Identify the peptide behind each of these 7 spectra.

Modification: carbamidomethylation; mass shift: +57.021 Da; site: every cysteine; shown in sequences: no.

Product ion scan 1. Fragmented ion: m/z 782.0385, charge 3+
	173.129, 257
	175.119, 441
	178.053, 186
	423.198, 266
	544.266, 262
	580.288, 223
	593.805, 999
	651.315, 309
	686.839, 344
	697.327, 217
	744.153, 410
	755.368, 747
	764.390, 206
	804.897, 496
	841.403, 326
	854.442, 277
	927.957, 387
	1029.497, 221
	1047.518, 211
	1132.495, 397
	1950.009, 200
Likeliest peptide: DTGSEFVVHADVPGMDRENLR
P(correct): 90%
Could also be: none found
Theoretical neutral mass: 2343.0914 Da | Precursor error: +1.0 ppm | Bond coverage: 9 of 20 | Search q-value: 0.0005
Fragment matches:
	173.129, 257 = n/a
	175.119, 441 = y1
	178.053, 186 = n/a
	423.198, 266 = int VHAD
	544.266, 262 = y9^2
	580.288, 223 = n/a
	593.805, 999 = y10^2
	651.315, 309 = y11^2
	686.839, 344 = y12^2
	697.327, 217 = b14-18^2
	744.153, 410 = n/a
	755.368, 747 = y13^2
	764.390, 206 = n/a
	804.897, 496 = y14^2
	841.403, 326 = n/a
	854.442, 277 = y15^2
	927.957, 387 = y16^2
	1029.497, 221 = n/a
	1047.518, 211 = n/a
	1132.495, 397 = n/a
	1950.009, 200 = n/a

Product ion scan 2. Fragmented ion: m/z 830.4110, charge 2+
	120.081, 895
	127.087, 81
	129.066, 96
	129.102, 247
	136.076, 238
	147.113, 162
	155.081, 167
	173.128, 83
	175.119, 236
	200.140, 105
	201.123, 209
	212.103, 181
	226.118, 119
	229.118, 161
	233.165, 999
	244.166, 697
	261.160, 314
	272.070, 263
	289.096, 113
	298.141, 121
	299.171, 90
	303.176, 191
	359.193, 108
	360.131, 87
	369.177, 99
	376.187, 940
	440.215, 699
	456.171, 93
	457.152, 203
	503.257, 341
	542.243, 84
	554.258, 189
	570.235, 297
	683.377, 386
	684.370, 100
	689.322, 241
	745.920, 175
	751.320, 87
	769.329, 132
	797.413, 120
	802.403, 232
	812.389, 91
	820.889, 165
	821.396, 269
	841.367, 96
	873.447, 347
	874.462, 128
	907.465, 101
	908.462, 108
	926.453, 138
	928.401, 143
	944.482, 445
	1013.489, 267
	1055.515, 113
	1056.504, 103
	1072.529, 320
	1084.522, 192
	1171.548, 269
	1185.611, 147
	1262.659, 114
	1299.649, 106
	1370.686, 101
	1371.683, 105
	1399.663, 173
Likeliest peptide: FIDLSASENPNLDPK
P(correct): 90%
Could also be: none found
Theoretical neutral mass: 1658.8152 Da | Precursor error: -4.6 ppm | Bond coverage: 11 of 14 | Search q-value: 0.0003
Fragment matches:
	120.081, 895 = Imm-F
	127.087, 81 = n/a
	129.066, 96 = n/a
	129.102, 247 = y1-18
	136.076, 238 = n/a
	147.113, 162 = y1
	155.081, 167 = n/a
	173.128, 83 = int LS-28
	175.119, 236 = n/a
	200.140, 105 = n/a
	201.123, 209 = int LS
	212.103, 181 = int NP
	226.118, 119 = n/a
	229.118, 161 = int ID
	233.165, 999 = a2
	244.166, 697 = y2
	261.160, 314 = b2
	272.070, 263 = n/a
	289.096, 113 = n/a
	298.141, 121 = n/a
	299.171, 90 = n/a
	303.176, 191 = n/a
	359.193, 108 = y3
	360.131, 87 = n/a
	369.177, 99 = n/a
	376.187, 940 = b3
	440.215, 699 = int PNLD
	456.171, 93 = n/a
	457.152, 203 = n/a
	503.257, 341 = n/a
	542.243, 84 = n/a
	554.258, 189 = n/a
	570.235, 297 = n/a
	683.377, 386 = y6
	684.370, 100 = n/a
	689.322, 241 = n/a
	745.920, 175 = n/a
	751.320, 87 = n/a
	769.329, 132 = n/a
	797.413, 120 = y7
	802.403, 232 = n/a
	812.389, 91 = n/a
	820.889, 165 = n/a
	821.396, 269 = n/a
	841.367, 96 = n/a
	873.447, 347 = n/a
	874.462, 128 = n/a
	907.465, 101 = n/a
	908.462, 108 = n/a
	926.453, 138 = y8
	928.401, 143 = n/a
	944.482, 445 = n/a
	1013.489, 267 = y9
	1055.515, 113 = n/a
	1056.504, 103 = b10-18
	1072.529, 320 = n/a
	1084.522, 192 = y10
	1171.548, 269 = y11
	1185.611, 147 = n/a
	1262.659, 114 = n/a
	1299.649, 106 = n/a
	1370.686, 101 = n/a
	1371.683, 105 = n/a
	1399.663, 173 = y13

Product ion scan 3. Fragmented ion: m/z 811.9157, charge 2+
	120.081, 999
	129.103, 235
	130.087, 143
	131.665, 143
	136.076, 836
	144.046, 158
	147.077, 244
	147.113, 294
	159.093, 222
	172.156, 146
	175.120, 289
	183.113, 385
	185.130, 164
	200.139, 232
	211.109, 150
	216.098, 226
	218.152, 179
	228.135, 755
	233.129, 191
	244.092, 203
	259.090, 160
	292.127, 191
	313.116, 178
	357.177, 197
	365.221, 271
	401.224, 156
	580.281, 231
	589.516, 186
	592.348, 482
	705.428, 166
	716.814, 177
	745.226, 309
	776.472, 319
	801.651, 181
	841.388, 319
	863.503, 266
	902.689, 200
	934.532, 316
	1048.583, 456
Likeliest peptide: LNESMNASAIGAVFAK
P(correct): 99%
Could also be: none found
Theoretical neutral mass: 1621.8134 Da | Precursor error: +2.1 ppm | Bond coverage: 11 of 15 | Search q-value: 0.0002
Fragment matches:
	120.081, 999 = Imm-F
	129.103, 235 = y1-18
	130.087, 143 = y1-17
	131.665, 143 = n/a
	136.076, 836 = n/a
	144.046, 158 = n/a
	147.077, 244 = n/a
	147.113, 294 = y1
	159.093, 222 = n/a
	172.156, 146 = n/a
	175.120, 289 = n/a
	183.113, 385 = n/a
	185.130, 164 = int AI
	200.139, 232 = a2
	211.109, 150 = b2-17
	216.098, 226 = int NE-28
	218.152, 179 = y2
	228.135, 755 = b2
	233.129, 191 = n/a
	244.092, 203 = int NE
	259.090, 160 = n/a
	292.127, 191 = n/a
	313.116, 178 = n/a
	357.177, 197 = b3
	365.221, 271 = y3
	401.224, 156 = n/a
	580.281, 231 = n/a
	589.516, 186 = n/a
	592.348, 482 = y6
	705.428, 166 = y7
	716.814, 177 = n/a
	745.226, 309 = n/a
	776.472, 319 = y8
	801.651, 181 = n/a
	841.388, 319 = n/a
	863.503, 266 = y9
	902.689, 200 = n/a
	934.532, 316 = y10
	1048.583, 456 = y11

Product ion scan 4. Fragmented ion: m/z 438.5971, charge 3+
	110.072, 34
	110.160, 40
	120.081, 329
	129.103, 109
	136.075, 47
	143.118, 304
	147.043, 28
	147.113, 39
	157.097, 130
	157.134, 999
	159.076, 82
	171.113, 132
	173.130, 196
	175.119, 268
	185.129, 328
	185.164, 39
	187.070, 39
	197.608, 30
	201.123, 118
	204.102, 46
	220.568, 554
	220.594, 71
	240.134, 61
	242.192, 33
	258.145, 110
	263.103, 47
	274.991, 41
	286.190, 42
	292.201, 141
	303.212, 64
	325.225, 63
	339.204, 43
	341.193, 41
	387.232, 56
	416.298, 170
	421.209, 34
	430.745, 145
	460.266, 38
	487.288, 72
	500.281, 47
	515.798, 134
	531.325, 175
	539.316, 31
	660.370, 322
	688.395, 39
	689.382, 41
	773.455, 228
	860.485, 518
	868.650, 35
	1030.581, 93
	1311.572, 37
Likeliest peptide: AIVGLSLEDIKR
P(correct): 99%
Could also be: none found
Theoretical neutral mass: 1312.7715 Da | Precursor error: -1.5 ppm | Bond coverage: 10 of 11 | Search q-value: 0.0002
Fragment matches:
	110.072, 34 = n/a
	110.160, 40 = n/a
	120.081, 329 = n/a
	129.103, 109 = int VG-28
	136.075, 47 = n/a
	143.118, 304 = int GL-28
	147.043, 28 = n/a
	147.113, 39 = n/a
	157.097, 130 = int VG
	157.134, 999 = a2
	159.076, 82 = n/a
	171.113, 132 = int GL
	173.130, 196 = int LS-28
	175.119, 268 = y1
	185.129, 328 = b2
	185.164, 39 = n/a
	187.070, 39 = n/a
	197.608, 30 = n/a
	201.123, 118 = int LS
	204.102, 46 = n/a
	220.568, 554 = n/a
	220.594, 71 = n/a
	240.134, 61 = int GLS-18
	242.192, 33 = n/a
	258.145, 110 = int GLS
	263.103, 47 = n/a
	274.991, 41 = n/a
	286.190, 42 = y2-17
	292.201, 141 = n/a
	303.212, 64 = y2
	325.225, 63 = n/a
	339.204, 43 = n/a
	341.193, 41 = n/a
	387.232, 56 = y6^2
	416.298, 170 = y3
	421.209, 34 = n/a
	430.745, 145 = y7^2
	460.266, 38 = n/a
	487.288, 72 = y8^2
	500.281, 47 = n/a
	515.798, 134 = y9^2
	531.325, 175 = y4
	539.316, 31 = n/a
	660.370, 322 = y5
	688.395, 39 = n/a
	689.382, 41 = n/a
	773.455, 228 = y6
	860.485, 518 = y7
	868.650, 35 = n/a
	1030.581, 93 = y9
	1311.572, 37 = n/a

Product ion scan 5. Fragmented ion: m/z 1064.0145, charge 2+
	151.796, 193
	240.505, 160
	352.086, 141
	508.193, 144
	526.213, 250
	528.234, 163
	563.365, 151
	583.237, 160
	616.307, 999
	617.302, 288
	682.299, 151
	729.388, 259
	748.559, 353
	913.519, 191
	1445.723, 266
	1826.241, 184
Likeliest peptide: (-17.03)-QDEGLGVCIMQALLPASEGR
P(correct): 90%
Could also be: none found
Theoretical neutral mass: 2126.0136 Da | Precursor error: +0.4 ppm | Bond coverage: 6 of 19 | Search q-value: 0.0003
Fragment matches:
	151.796, 193 = n/a
	240.505, 160 = n/a
	352.086, 141 = n/a
	508.193, 144 = n/a
	526.213, 250 = b5
	528.234, 163 = n/a
	563.365, 151 = n/a
	583.237, 160 = b6
	616.307, 999 = y6
	617.302, 288 = n/a
	682.299, 151 = b7
	729.388, 259 = y7
	748.559, 353 = n/a
	913.519, 191 = y9
	1445.723, 266 = y13
	1826.241, 184 = n/a

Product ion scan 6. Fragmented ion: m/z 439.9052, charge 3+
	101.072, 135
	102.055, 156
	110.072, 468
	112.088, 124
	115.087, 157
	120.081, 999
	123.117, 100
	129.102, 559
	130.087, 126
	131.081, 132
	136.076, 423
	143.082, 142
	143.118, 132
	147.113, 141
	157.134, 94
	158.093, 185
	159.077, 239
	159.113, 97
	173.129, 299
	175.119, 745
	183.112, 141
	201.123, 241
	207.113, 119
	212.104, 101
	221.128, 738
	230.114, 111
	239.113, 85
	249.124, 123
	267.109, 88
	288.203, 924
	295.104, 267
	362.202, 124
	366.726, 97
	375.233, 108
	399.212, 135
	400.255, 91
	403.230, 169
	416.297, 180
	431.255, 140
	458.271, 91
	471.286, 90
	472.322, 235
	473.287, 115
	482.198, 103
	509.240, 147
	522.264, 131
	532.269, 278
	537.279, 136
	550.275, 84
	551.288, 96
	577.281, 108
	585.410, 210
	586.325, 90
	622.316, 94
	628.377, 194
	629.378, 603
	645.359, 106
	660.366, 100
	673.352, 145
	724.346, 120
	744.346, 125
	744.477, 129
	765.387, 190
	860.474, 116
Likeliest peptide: KLSAADSLEDLR
P(correct): 99%
Could also be: none found
Theoretical neutral mass: 1316.6936 Da | Precursor error: +0.1 ppm | Bond coverage: 7 of 11 | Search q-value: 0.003
Fragment matches:
	101.072, 135 = n/a
	102.055, 156 = Imm-E
	110.072, 468 = n/a
	112.088, 124 = Imm-R-17
	115.087, 157 = n/a
	120.081, 999 = n/a
	123.117, 100 = n/a
	129.102, 559 = n/a
	130.087, 126 = n/a
	131.081, 132 = n/a
	136.076, 423 = n/a
	143.082, 142 = n/a
	143.118, 132 = n/a
	147.113, 141 = n/a
	157.134, 94 = n/a
	158.093, 185 = y1-17
	159.077, 239 = n/a
	159.113, 97 = n/a
	173.129, 299 = n/a
	175.119, 745 = y1
	183.112, 141 = n/a
	201.123, 241 = n/a
	207.113, 119 = n/a
	212.104, 101 = int SAA-18
	221.128, 738 = n/a
	230.114, 111 = int SAA
	239.113, 85 = n/a
	249.124, 123 = n/a
	267.109, 88 = n/a
	288.203, 924 = y2
	295.104, 267 = n/a
	362.202, 124 = n/a
	366.726, 97 = n/a
	375.233, 108 = n/a
	399.212, 135 = n/a
	400.255, 91 = b4
	403.230, 169 = y3
	416.297, 180 = n/a
	431.255, 140 = n/a
	458.271, 91 = n/a
	471.286, 90 = n/a
	472.322, 235 = n/a
	473.287, 115 = n/a
	482.198, 103 = n/a
	509.240, 147 = n/a
	522.264, 131 = n/a
	532.269, 278 = y4
	537.279, 136 = n/a
	550.275, 84 = n/a
	551.288, 96 = n/a
	577.281, 108 = n/a
	585.410, 210 = n/a
	586.325, 90 = b6
	622.316, 94 = n/a
	628.377, 194 = n/a
	629.378, 603 = n/a
	645.359, 106 = y5
	660.366, 100 = n/a
	673.352, 145 = b7
	724.346, 120 = n/a
	744.346, 125 = n/a
	744.477, 129 = n/a
	765.387, 190 = n/a
	860.474, 116 = n/a

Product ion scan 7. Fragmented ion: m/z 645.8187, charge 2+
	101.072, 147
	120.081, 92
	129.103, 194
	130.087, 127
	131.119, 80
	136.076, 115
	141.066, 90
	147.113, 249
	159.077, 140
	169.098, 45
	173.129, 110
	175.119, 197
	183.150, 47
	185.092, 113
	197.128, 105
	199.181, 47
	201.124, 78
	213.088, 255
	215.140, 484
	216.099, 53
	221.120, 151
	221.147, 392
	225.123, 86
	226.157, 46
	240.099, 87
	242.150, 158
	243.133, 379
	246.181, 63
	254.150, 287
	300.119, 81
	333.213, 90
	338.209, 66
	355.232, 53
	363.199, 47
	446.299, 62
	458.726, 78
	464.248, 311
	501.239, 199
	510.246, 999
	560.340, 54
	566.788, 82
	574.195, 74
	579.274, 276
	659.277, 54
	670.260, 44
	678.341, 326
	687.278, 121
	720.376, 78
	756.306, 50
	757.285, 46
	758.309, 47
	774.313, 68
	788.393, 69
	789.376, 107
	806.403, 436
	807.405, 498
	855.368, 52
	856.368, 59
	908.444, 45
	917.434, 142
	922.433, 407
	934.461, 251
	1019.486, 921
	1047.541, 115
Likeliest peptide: ASLPDSCNLSVK
P(correct): 90%
Could also be: none found
Theoretical neutral mass: 1289.6286 Da | Precursor error: -4.4 ppm | Bond coverage: 10 of 11 | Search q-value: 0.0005
Fragment matches:
	101.072, 147 = n/a
	120.081, 92 = n/a
	129.103, 194 = y1-18
	130.087, 127 = y1-17
	131.119, 80 = n/a
	136.076, 115 = n/a
	141.066, 90 = b2-18
	147.113, 249 = y1
	159.077, 140 = b2
	169.098, 45 = n/a
	173.129, 110 = int SL-28
	175.119, 197 = n/a
	183.150, 47 = n/a
	185.092, 113 = int PD-28
	197.128, 105 = n/a
	199.181, 47 = n/a
	201.124, 78 = int SL
	213.088, 255 = int PD
	215.140, 484 = n/a
	216.099, 53 = n/a
	221.120, 151 = n/a
	221.147, 392 = n/a
	225.123, 86 = n/a
	226.157, 46 = n/a
	240.099, 87 = n/a
	242.150, 158 = n/a
	243.133, 379 = n/a
	246.181, 63 = y2
	254.150, 287 = b3-18
	300.119, 81 = int PDS
	333.213, 90 = y3
	338.209, 66 = n/a
	355.232, 53 = n/a
	363.199, 47 = n/a
	446.299, 62 = y4
	458.726, 78 = n/a
	464.248, 311 = n/a
	501.239, 199 = y9-18^2
	510.246, 999 = y9^2
	560.340, 54 = y5
	566.788, 82 = y10^2
	574.195, 74 = int PDSCN
	579.274, 276 = n/a
	659.277, 54 = n/a
	670.260, 44 = n/a
	678.341, 326 = n/a
	687.278, 121 = int PDSCNL
	720.376, 78 = y6
	756.306, 50 = n/a
	757.285, 46 = n/a
	758.309, 47 = n/a
	774.313, 68 = n/a
	788.393, 69 = n/a
	789.376, 107 = n/a
	806.403, 436 = n/a
	807.405, 498 = y7
	855.368, 52 = n/a
	856.368, 59 = n/a
	908.444, 45 = n/a
	917.434, 142 = n/a
	922.433, 407 = y8
	934.461, 251 = n/a
	1019.486, 921 = y9
	1047.541, 115 = n/a

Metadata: The sample was taken from Toxoplasma gondii RH. The sample: strain: RH TIR1; material: tachyzoites grown in human foreskin fibroblasts; genotype: VMP1 auxin-inducible degron, HA-tagged; treatment: no auxin (IAA); time: 48 h post-infection; extract: anti-HA immunoprecipitate. Protease: trypsin. The measurements used Q Exactive HF as the mass spectrometer and HCD for fragmentation.